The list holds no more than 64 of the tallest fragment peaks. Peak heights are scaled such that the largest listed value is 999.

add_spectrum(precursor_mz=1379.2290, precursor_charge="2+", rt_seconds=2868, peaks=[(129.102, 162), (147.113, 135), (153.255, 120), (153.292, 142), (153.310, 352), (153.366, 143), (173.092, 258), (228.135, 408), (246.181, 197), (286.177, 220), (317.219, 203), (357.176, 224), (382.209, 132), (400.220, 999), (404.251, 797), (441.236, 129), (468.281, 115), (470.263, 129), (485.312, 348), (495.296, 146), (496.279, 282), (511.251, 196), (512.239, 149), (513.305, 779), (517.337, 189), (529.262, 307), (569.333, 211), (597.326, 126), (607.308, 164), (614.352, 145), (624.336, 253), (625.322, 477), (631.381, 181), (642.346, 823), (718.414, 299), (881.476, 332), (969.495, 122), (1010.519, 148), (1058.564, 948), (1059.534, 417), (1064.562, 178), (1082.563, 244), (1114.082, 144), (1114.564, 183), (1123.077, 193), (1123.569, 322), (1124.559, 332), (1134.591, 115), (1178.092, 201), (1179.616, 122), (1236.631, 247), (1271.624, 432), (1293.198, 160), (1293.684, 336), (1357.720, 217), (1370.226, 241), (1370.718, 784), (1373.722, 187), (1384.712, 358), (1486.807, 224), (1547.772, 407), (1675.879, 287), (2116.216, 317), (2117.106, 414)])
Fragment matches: 400.220 = b4+; 1058.564 = y18++; 642.346 = b6+; 404.251 = y4+; 1370.718 = parent-NH3++; 513.305 = b5+; 625.322 = b6-NH3+; 1271.624 = y11+; 228.135 = LN internal; 1547.772 = y13+; 1384.712 = y12+; 485.312 = a5+; 1124.559 = y10+; 881.476 = y8+; 1123.569 = y19++ isotope; 718.414 = y7+; 1675.879 = y14+; 496.279 = b5-NH3+; 173.092 = b2+; 624.336 = b6-H2O+; 1236.631 = y21++; 1082.563 = b10+; 1370.226 = parent-H2O++; 1486.807 = b13+; 357.176 = NIE internal; 286.177 = b3+; 569.333 = PETIK internal; 317.219 = y3+; 246.181 = y2+; 1123.077 = y19++; 517.337 = y5+; 1373.722 = b12+; 1114.564 = y19-NH3++; 631.381 = y6+; 1064.562 = b10-H2O+; 129.102 = y1-H2O+; 1293.198 = y22++; 1010.519 = y9+; 495.296 = b5-H2O+; 614.352 = y6-NH3+; 1114.082 = y19-H2O++; 147.113 = y1+; 382.209 = b4-H2O+; 441.236 = PETI internal; 470.263 = LNIE internal; 1179.616 = y20++; 969.495 = b9+
First choice: TALNIEPETIKYLFNEYSNISAVK (near certain, 99%)
Modified residues: none
Calculated mass: 2756.4273 Da
Explained intensity: 79%
Bonds covered: 20 of 23
From protein: 4-hydroxy-tetrahydrodipicolinate synthase (dapA, Q6LZP8)
Residues: 137-160
Measured neutral mass: 2756.443 Da
Order not fixed by the main ion series: T1-A2, P7-T9

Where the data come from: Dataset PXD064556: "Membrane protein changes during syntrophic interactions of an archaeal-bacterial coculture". The study covers Nitratidesulfovibrio vulgaris str. Hildenborough and Methanococcus maripaludis S2. Recorded for this sample: treatment: monoculture; material: whole cells; medium: CCMA medium, anaerobic, 37 °C; time: stationary phase. Peptides were produced with trypsin as the protease. Which instrument and fragmentation? Orbitrap Exploris 480 and HCD.